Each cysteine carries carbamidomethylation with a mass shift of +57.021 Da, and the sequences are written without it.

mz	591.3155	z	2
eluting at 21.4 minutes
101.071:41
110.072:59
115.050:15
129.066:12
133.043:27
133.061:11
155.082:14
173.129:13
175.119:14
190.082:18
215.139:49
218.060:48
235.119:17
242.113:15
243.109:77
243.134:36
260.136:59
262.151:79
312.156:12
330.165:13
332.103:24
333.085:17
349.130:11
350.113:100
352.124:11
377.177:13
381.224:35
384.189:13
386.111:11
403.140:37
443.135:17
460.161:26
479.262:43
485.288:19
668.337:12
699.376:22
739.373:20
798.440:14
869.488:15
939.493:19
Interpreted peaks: 175.119 = y1; 485.288 = y5; 699.376 = y7; 798.440 = y8; 869.488 = y9; 155.082 = b2; 242.113 = b3; 384.189 = b5
Best match: PGSAAVVDAAPAR
Chance of being right: 0.85
Also possible: nothing close
Modifications: none | Intensity explained: 11% | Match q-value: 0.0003 | Source protein: C-type lectin domain-containing protein (CHLRE_06g309951v5, A0A2K3DRP3) | Location: 7367-7379 | Observed mass: 1180.616 Da | Order not shown by the fragments: P1-G2, V7-D8, A9-A12

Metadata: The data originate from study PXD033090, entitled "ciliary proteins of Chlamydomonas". Source organism: Chlamydomonas reinhardtii. Protein digestion was performed with trypsin. The peptide ions were fragmented by HCD; the mass spectrometer was Q Exactive HF.